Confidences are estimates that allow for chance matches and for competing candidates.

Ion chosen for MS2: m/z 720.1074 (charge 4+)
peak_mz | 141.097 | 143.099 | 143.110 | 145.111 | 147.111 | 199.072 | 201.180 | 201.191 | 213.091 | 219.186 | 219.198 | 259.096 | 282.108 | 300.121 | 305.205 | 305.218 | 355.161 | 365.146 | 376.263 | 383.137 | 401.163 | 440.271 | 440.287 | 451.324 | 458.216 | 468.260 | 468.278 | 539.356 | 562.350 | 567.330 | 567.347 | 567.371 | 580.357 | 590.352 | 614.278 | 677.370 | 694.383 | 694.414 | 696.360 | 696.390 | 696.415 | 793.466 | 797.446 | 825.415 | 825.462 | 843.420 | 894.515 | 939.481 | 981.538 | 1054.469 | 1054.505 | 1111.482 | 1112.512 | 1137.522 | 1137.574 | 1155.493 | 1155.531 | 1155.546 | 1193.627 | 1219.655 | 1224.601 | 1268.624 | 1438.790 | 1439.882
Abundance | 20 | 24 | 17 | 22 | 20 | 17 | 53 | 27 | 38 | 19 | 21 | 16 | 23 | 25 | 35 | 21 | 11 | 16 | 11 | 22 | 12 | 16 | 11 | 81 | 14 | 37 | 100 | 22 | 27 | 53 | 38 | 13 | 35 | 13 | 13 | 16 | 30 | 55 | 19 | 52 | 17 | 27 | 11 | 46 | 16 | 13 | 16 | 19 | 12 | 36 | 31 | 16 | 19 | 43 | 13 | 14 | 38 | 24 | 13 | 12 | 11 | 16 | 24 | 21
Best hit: (itraq8)-YVEENDTLQSSNPDSTVNEK(itraq8), firm
Calculated monoisotopic mass: 2876.4137 Da
Matched intensity: 46%
Cleavages seen: 15 of 19
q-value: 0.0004
Residues the ladder does not order: Q9-N12, P13-D14
Interpreted peaks:
451.324  y1
580.357  y2
694.414  y3
793.466  y4
894.515  y5
981.538  y6
1193.627  y8
468.278  b1
567.347  b2
696.390  b3
825.415  b4
939.481  b5
1054.505  b6
1155.546  b7
1268.624  b8
562.350  y2-H2O
677.370  y3-NH3
1137.522  b7-H2O
440.287  a1
539.356  a2
282.108  PDS-H2O internal
300.121  PDS internal
614.278  PDSTVN internal

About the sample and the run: Sample species: Arachis hypogaea. Recorded for this sample: run type: fraction series; material: shell; extract: high-pH reversed-phase peptide fraction; itraq channels: mixed treatment conditions. Proteolysis was carried out with trypsin. The instrument was TripleTOF 5600.